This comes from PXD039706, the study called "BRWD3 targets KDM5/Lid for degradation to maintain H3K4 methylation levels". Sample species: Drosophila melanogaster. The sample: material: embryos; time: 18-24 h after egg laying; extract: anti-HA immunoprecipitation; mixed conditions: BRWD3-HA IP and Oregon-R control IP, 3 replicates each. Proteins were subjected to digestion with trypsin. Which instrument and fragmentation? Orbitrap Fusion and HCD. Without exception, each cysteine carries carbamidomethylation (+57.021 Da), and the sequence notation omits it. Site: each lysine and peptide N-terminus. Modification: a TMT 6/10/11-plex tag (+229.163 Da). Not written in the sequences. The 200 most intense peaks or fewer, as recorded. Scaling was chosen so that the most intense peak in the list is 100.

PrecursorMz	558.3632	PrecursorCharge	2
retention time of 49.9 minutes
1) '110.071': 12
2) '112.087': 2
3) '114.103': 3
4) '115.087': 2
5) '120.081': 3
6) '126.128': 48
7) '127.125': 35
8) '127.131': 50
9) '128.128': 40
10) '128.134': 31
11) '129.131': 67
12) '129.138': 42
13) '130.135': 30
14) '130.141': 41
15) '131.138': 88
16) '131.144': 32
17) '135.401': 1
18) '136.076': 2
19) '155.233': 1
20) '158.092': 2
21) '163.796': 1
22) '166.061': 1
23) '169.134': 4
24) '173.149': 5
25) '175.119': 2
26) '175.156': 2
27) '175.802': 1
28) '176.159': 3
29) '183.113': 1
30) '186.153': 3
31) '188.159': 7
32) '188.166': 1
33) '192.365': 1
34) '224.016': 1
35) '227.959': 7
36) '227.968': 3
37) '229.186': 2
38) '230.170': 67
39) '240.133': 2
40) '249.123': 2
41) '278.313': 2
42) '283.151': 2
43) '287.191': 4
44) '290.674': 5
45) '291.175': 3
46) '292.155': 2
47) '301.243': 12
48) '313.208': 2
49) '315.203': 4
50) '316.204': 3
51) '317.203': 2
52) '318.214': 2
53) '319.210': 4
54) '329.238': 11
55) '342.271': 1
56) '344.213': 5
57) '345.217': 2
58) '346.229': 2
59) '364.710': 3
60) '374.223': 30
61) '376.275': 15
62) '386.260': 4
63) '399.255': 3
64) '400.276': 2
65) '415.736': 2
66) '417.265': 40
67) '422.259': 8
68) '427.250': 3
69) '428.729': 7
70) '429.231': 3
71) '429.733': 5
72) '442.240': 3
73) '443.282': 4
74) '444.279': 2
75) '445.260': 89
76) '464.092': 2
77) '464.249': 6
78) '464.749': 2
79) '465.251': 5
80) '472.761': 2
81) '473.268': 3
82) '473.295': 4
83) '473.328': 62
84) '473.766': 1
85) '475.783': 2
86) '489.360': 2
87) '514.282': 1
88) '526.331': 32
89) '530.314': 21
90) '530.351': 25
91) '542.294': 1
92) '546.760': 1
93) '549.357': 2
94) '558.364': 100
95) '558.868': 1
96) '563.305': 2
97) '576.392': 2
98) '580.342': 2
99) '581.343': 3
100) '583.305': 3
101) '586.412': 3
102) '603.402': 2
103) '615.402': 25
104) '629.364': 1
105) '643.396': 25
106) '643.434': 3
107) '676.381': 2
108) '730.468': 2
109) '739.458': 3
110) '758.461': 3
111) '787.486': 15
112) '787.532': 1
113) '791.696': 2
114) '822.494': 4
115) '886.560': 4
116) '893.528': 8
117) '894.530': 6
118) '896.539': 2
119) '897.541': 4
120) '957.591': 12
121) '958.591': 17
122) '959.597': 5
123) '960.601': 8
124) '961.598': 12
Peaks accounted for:
376.28: y1+
473.33: y2+
586.41: y3+
643.43: y4+
730.47: y5+
787.49: y6+
329.24: b1+
386.26: b2+
473.30: b3+
530.31: b4+
643.40: b5+
301.24: a1+
615.40: a5+
549.36: precursor-H2O++
558.36: precursor++
230.17: intact tag
126.13: reporter ion
127.13: reporter ion
127.13: reporter ion
128.13: reporter ion
128.13: reporter ion
129.13: reporter ion
129.14: reporter ion
130.14: reporter ion
130.14: reporter ion
131.14: reporter ion
131.14: reporter ion
558.87: precursor++ isotope
Likeliest peptide: VGSGIPK
Confidence: 0.99
Lower-ranked matches: none found
PTMs: only the fixed ones; Elemental formula: C45[13C]8H92N10[15N]2O13; Calculated mass: 1114.7116 Da; Mass error: +0.2 ppm; Explained intensity: 63%; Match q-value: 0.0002; Observed mass: 1114.712 Da; Stretches of unproven order: none